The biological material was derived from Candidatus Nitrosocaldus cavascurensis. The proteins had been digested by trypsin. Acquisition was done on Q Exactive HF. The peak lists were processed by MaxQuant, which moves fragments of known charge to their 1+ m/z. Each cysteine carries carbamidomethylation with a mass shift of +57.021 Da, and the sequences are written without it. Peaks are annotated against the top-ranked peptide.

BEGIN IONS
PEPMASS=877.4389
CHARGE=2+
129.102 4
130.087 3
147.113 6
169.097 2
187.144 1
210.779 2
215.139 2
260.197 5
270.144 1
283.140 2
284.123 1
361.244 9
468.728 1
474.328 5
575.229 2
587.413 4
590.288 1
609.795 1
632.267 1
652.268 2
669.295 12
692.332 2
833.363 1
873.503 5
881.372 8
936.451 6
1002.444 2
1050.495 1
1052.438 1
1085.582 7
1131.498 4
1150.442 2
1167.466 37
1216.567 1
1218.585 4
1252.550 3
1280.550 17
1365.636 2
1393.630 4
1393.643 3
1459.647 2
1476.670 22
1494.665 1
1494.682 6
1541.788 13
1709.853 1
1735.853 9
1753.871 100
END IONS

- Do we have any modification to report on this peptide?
  No, none.

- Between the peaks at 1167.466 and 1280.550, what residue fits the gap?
  Observed difference: 113.084. Matching residue: leucine or isoleucine (L/I). Residue mass: 113.084.

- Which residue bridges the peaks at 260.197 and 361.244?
  Spacing 101.047 -> threonine (T), residue mass 101.048.

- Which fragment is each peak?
  147.11 is y1 +K, 260.20 is y2 +I, 361.24 is y3 +T, 474.33 is y4 +L, 587.41 is y5 +I, 873.50 is y8 +GND, 1085.58 is y10 +PD, 1541.79 is y14, 284.12 is b3 +PDA, 669.30 is b6 +NRD, 881.37 is b8 +PD, 1052.44 is b10 +GN, 1167.47 is b11 +D, 1280.55 is b12 +I, 1393.63 is b13 +L, 1494.68 is b14 +T, 129.10 is y1-H2O, 130.09 is y1-NH3, 652.27 is b6-NH3, 1150.44 is b11-NH3, 575.23 is b11-H2O++, 632.27 is b12-NH3++, 1476.67 is b14-H2O, 1252.55 is a12, 1365.64 is a13, 1753.87 is precursor, 187.14 is LT-CO internal, 215.14 is LT internal

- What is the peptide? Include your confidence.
  * PDANRDPDGNDILTIK 99%

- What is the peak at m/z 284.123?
  The peak at m/z 284.123 is the ion b3, which here means the first 3 residues (PDA), charge 1+.

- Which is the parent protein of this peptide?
  Putative Surface associated S-layer protein (NCAV_0187, A0A2K5AP30), residues 1025 to 1040.